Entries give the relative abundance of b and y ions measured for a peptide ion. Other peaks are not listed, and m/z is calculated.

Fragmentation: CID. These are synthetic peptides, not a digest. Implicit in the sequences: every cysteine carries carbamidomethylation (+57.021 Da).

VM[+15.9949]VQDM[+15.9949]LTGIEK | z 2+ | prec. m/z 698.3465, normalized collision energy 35
247.111=28 "b2" | 276.155=16 "y2" | 346.180=16 "b3" | 389.239=4 "y3" | 446.261=35 "y4" | 474.238=10 "b4" | 525.760=3 "y9++" | 547.309=26 "y5" | 575.295=14 "y10++" | 589.265=12 "b5"
648.812=26 "y11++" | 660.393=13 "y6" | 736.300=4 "b6" | 807.428=23 "y7" | 849.384=11 "b7" | 922.455=53 "y8" | 950.432=11 "b8" | 1007.454=3 "b9" | 1050.514=46 "y9" | 1120.538=20 "b10"
1149.582=100 "y10" | 1249.580=9 "b11"

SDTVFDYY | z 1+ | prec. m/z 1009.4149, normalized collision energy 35
304.114=1 "b3" | 345.145=4 "y2" | 403.182=4 "b4" | 550.251=9 "b5" | 607.240=12 "y4" | 665.278=17 "b6" | 706.308=2 "y5" | 807.356=3 "y6" | 828.341=100 "b7"

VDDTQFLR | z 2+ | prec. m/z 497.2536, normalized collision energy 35
175.119=13 "y1" | 215.103=29 "b2" | 288.203=17 "y2" | 330.130=15 "b3" | 332.692=2 "y5++" | 390.206=3 "y6++" | 431.177=16 "b4" | 435.271=50 "y3" | 447.719=6 "y7++" | 559.236=16 "b5"
563.330=37 "y4" | 664.378=25 "y5" | 706.304=8 "b6" | 779.405=100 "y6" | 819.388=14 "b7" | 894.432=28 "y7"